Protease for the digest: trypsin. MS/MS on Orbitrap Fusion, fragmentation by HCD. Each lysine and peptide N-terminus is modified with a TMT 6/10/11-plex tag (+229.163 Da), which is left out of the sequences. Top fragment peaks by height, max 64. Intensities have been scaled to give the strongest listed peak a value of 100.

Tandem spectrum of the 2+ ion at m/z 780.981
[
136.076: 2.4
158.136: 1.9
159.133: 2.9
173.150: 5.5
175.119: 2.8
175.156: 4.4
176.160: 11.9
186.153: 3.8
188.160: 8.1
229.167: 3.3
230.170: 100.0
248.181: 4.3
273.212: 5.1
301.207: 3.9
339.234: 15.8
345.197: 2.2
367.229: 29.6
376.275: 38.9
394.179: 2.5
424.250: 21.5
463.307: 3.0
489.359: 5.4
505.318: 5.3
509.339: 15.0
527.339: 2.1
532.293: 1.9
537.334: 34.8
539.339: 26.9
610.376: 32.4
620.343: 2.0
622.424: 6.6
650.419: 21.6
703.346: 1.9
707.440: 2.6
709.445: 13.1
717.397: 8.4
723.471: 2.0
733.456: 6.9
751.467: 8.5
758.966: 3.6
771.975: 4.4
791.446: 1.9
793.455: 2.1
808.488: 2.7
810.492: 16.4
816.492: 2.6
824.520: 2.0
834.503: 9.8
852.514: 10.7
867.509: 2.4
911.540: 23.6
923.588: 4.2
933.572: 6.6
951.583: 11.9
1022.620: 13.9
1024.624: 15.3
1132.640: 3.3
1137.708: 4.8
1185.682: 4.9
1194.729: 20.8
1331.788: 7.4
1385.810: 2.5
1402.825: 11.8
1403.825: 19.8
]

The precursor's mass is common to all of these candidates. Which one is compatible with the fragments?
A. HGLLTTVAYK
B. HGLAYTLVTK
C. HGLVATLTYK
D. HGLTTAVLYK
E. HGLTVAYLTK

Candidate A: HGLLTTVAYK. A count of matched b and y ions gives 18 for A, 8 for B, 12 for C, 11 for D and 11 for E.

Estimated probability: 99%
Annotated peaks: tag ion (230.170) | y1 (376.275) | b3 (537.334) | y3 (610.376) | b1 (367.229) | y2 (539.339) | y6 (911.540) | b4 (650.419) | b2 (424.250) | y9 (1194.729) | y5 (810.492) | a1 (339.234) | y7 (1024.624) | a3 (509.339) | b8 (1022.620) | y4 (709.445) | b7 (951.583) | b6 (852.514) | b6-18 (834.503) | b5 (751.467) | b5-18 (733.456) | b7-18 (933.572) | a4 (622.424) | b9 (1185.682) | y8 (1137.708) | prec-18(2+) (771.975) | a7 (923.588) | imm(Y) (136.076) | a6 (824.520) | a5 (723.471)